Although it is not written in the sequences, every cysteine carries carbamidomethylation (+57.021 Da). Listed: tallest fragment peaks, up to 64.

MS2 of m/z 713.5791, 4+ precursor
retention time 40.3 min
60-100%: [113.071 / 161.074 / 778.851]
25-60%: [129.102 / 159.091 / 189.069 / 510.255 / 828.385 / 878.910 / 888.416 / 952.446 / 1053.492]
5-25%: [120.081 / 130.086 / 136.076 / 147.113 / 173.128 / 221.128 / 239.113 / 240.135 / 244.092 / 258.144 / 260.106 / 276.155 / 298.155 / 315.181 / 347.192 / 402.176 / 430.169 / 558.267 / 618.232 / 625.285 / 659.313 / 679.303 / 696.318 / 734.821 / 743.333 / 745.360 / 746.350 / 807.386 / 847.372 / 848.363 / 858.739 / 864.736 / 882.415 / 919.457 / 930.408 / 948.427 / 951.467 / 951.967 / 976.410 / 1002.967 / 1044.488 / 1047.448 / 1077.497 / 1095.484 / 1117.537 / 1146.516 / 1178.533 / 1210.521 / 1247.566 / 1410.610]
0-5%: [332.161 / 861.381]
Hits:
#1 GMAGDWKTTFTVAQNERFDADYAEK (near certain)
Mods: none
Elemental formula: C125H183N33O42S
Theoretical neutral mass: 2850.2919 Da
Precursor mass error: -1.6 ppm
Bond coverage: 18 of 24
Measured neutral mass: 2850.287 Da
Peak identities: y13++ = 778.85, a2 = 161.07, b2 = 189.07, y23+++ = 888.42, y18++ = 1053.49, y15++ = 878.91, y14++ = 828.39, y4 = 510.26, y1-H2O = 129.10, W immonium = 159.09, y16++ = 952.45, F immonium = 120.08, y12++ = 743.33, y17++ = 1002.97, y1 = 147.11, y2 = 276.16, y2-H2O = 258.14, y22+++ = 864.74, y3 = 347.19, y6 = 696.32, Y immonium = 136.08, internal WK = 315.18, y1-NH3 = 130.09, internal AGDW = 430.17, y20+++ = 807.39, y11++ = 679.30, y19++ = 1117.54, y18-H2O++ = 1044.49, b9 = 948.43, b3 = 260.11, y12-NH3++ = 734.82, y19+++ = 745.36, internal NE = 244.09, b9-H2O = 930.41, b11-H2O = 1178.53, y5 = 625.29, b8 = 847.37, b6 = 618.23, b10 = 1095.48

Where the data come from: The biological source of the sample is Homo sapiens. The peptides come from proteins digested with trypsin. Ion dissociation was performed by HCD.